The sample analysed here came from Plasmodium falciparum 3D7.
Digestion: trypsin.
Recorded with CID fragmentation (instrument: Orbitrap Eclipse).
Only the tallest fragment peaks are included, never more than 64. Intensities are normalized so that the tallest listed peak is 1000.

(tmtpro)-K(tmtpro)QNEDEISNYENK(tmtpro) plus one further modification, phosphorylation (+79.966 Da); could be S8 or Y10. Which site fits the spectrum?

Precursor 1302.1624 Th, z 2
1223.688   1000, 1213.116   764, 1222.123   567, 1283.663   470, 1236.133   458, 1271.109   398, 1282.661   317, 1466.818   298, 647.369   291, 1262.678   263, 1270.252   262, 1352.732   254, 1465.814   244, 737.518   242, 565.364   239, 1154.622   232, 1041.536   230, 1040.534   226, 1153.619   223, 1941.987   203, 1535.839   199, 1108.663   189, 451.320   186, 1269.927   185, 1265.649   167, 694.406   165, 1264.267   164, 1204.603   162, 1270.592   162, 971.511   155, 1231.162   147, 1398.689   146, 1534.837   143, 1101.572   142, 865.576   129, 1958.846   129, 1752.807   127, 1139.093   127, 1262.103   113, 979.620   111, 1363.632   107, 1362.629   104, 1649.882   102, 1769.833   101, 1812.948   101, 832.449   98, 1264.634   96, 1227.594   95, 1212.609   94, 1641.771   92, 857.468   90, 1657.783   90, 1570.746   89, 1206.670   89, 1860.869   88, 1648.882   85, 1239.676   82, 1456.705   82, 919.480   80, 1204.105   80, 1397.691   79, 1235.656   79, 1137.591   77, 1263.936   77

S8 carries the modification: (tmtpro)-K(tmtpro)QNEDEIS(ph)NYENK(tmtpro). The site that agrees with y4 at 857.468 and y5 at 971.511 is S8 and not Y10.

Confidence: almost certain, 99%
Interpreted peaks: y1 (451.320) | y2 (565.364) | y3 (694.406) | b1 (737.518) | y4 (857.468) | b2 (865.576) | y5 (971.511) | b3 (979.620) | y6-H3PO4 (1040.534) | y6-H3PO4 M+1 (1041.536) | b4 (1108.663) | y7-H3PO4 (1153.619) | y7-H3PO4 M+1 (1154.622) | b5-NH3 (1206.670) | b5 (1223.688) | y8-H3PO4 (1282.661) | y8-H3PO4 M+1 (1283.663) | b6 (1352.732) | y8-H2O (1362.629) | y8-H2O M+1 (1363.632) | y9-H3PO4 (1397.691) | b7 (1465.814) | b7 M+1 (1466.818) | b8-H3PO4 (1534.837) | b8-H3PO4 M+1 (1535.839) | b9-H3PO4 (1648.882) | b9-H3PO4 M+1 (1649.882)